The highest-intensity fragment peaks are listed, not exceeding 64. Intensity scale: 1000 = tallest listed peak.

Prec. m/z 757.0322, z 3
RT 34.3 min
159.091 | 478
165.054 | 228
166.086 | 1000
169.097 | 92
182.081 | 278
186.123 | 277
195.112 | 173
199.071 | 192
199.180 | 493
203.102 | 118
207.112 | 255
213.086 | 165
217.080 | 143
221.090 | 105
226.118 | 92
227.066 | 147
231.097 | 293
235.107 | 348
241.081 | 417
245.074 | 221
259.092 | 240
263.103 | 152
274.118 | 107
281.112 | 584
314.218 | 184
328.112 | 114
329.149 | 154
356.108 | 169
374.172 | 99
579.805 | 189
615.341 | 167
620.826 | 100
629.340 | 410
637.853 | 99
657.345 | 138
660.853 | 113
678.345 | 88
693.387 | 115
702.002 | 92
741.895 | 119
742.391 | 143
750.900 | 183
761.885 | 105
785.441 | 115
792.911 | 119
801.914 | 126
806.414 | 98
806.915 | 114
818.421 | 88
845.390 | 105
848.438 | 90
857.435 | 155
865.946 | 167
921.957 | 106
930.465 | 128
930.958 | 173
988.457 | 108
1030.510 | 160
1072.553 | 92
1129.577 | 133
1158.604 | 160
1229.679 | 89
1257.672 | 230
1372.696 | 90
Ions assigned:
159.091  imm(W)
166.086  y1
169.097  b2-NH3
186.123  b2
199.071  int DT-H2O
203.102  int TE-CO
213.086  int TE-H2O
217.080  int DT
227.066  int ED-H2O
231.097  int TE
241.081  int EE-H2O
245.074  int ED
259.092  int EE
263.103  y2-H2O
281.112  y2
314.218  b3
374.172  int PFE
579.805  b9 2+
620.826  b10-NH3 2+
629.340  b5
693.387  b11 2+
741.895  b12-H2O 2+
742.391  b12-NH3 2+
750.900  b12 2+
785.441  b6
792.911  b13-NH3 2+
857.435  b14-NH3 2+
865.946  b14 2+
921.957  b15-NH3 2+
930.465  b15 2+
1158.604  b9
1229.679  a10
1257.672  b10
Call: KGKWERPFEVKDTEEEDF 99%
Modifications: none; Chemical formula: C102H149N25O34; Monoisotopic mass: 2268.0699 Da; Mass error: +2.2 ppm; Intensity explained: 61%; Bond coverage: 12 of 17; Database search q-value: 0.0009; From protein: Alpha-1-antitrypsin (SERPINA1, P01009); Species: Homo sapiens; Order not fixed by the main ion series: K1-G2, W4-E5, P7-E9, T13-E14

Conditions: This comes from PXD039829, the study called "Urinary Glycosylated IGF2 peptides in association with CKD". Sample from Homo sapiens. Sample details: material: urine; method: CE-MS/MS, Orbitrap Velos, positive mode, HCD. Digestion protocol: none (no protease).